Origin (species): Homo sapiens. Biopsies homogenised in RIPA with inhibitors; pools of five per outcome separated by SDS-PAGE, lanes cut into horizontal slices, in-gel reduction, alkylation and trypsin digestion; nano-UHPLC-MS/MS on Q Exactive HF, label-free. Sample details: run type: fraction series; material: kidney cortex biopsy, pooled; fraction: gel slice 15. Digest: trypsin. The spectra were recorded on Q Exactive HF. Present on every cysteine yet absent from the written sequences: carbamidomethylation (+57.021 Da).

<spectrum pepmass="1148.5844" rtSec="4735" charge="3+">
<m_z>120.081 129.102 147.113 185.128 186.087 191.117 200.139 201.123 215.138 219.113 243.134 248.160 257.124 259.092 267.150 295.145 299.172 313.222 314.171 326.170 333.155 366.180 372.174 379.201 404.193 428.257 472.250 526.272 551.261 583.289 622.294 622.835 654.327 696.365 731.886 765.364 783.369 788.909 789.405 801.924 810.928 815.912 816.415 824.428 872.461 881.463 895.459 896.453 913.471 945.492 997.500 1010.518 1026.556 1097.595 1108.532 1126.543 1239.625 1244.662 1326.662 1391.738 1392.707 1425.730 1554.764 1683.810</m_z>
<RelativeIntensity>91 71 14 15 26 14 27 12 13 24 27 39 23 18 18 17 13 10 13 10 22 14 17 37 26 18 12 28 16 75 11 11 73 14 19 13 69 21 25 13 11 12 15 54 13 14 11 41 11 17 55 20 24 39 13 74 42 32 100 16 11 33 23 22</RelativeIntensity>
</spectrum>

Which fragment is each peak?
147.113 = y1, 248.160 = y2, 379.201 = y3, 526.272 = y4, 583.289 = y5, 654.327 = y6, 783.369 = y7, 896.453 = y8, 997.500 = y9, 1126.543 = y10, 1239.625 = y11, 1326.662 = y12, 1425.730 = y13, 1554.764 = y14, 1683.810 = y15, 200.139 = b2, 313.222 = b3, 913.471 = b8, 1026.556 = b9, 1097.595 = b10, 1244.662 = b11, 622.835 = b11^2, 1391.738 = b12, 696.365 = b12^2, 731.886 = b13^2, 788.909 = b14^2, 824.428 = b15^2, 945.492 = b17^2, 129.102 = y1-H2O, 765.364 = y7-H2O, 1108.532 = y10-H2O, 895.459 = b8-H2O, 815.912 = b15-NH3^2, 872.461 = b16-NH3^2, 185.128 = int. LA, 186.087 = int. AN, 191.117 = int. AF-CO, 201.123 = int. SI, 215.138 = int. TI, 219.113 = int. AF, 243.134 = int. EL, 257.124 = int. ANA, 259.092 = int. EE, 267.150 = int. FF-CO, 295.145 = int. FF, 299.172 = int. NAL, 314.171 = int. ELA, 333.155 = int. FAN, 366.180 = int. AFF, 372.174 = int. LEE, 404.193 = int. FANA, 120.081 = imm(F), 789.405 = b14^2+i, 816.415 = b15-NH3^2+i

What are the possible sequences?
AKLDNNKELAFFANALEEVSIETIEAGFMTK (very high)

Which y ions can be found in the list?
y1, y2, y3, y4, y5, y6, y7, y8, y9, y10, y11, y12, y13, y14 and y15.

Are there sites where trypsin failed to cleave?
missed=2; after K2 and K7.

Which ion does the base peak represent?
m/z 1326.662 corresponds to y12, i.e. the last 12 residues (SIETIEAGFMTK), charge 1+.